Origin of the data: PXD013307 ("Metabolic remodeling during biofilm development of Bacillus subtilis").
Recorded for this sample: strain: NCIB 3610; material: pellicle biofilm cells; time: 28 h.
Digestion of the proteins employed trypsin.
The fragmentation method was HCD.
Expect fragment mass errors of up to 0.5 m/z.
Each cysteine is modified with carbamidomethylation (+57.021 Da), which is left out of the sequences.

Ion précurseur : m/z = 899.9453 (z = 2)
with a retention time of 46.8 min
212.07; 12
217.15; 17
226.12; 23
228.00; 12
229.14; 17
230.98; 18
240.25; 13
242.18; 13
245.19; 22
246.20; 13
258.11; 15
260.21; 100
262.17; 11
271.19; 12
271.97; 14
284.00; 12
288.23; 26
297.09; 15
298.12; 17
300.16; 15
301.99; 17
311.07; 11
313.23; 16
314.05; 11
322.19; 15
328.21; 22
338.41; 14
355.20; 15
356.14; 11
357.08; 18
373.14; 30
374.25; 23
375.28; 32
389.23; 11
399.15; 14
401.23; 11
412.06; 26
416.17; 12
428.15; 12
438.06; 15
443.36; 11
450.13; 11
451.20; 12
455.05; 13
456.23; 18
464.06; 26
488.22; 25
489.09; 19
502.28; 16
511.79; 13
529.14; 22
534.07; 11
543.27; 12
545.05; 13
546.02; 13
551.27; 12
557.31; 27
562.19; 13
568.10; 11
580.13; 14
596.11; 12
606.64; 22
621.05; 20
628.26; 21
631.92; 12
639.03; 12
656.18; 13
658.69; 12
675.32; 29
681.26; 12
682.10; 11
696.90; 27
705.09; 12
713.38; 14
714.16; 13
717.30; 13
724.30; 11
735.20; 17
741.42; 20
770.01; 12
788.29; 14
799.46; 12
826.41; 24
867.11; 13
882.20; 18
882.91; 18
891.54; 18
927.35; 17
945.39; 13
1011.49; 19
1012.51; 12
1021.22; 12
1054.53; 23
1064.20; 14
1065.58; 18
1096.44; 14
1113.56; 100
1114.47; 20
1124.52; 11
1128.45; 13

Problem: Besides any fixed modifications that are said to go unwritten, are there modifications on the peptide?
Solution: None.

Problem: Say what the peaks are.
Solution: 260.21 is y2, 374.25 is y3, 675.32 is y5, 1054.53 is y8, 245.19 is b2, 373.14 is b3, 1011.49 is b9, 1124.52 is b10, 242.18 is y2-H2O, 355.20 is b3-H2O, 628.26 is b6-H2O, 217.15 is a2, 1012.51 is b9 isotope

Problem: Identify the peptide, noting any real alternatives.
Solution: FPQADSVHELWDNLK
Confidence: 99%

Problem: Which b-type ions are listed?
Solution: b2, b3, b9 and b10.